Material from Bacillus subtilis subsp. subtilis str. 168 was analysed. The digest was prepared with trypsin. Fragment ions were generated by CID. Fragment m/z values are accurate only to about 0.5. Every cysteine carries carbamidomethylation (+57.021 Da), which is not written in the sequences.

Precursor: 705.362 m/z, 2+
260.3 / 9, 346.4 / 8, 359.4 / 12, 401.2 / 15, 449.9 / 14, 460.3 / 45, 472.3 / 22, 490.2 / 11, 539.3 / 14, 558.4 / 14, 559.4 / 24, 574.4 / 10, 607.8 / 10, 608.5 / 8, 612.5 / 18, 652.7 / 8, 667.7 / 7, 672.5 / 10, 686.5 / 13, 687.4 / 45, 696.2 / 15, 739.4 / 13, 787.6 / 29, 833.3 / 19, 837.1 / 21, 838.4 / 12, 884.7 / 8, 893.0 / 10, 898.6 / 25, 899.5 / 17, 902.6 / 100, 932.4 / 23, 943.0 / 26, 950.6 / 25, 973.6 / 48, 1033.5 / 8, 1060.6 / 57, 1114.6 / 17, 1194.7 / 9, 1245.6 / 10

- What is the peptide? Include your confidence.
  {"EGYSADDLVTVLK": 0.99}

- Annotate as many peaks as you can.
  260.3 = y2; 359.4 = y3; 460.3 = y4; 490.2 = b5-H2O; 559.4 = y5; 612.5 = y11^2; 672.5 = y6; 696.2 = prec-H2O^2; 787.6 = y7; 833.3 = b8-H2O; 902.6 = y8; 932.4 = b9-H2O; 950.6 = b9; 973.6 = y9; 1033.5 = b10-H2O; 1060.6 = y10; 1245.6 = b12-H2O

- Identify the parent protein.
  Lactate utilization protein C (lutC, O32259), residues 44 to 56.

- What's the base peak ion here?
  m/z 902.6 = y8; the last 8 residues (DDLVTVLK), charge 1+.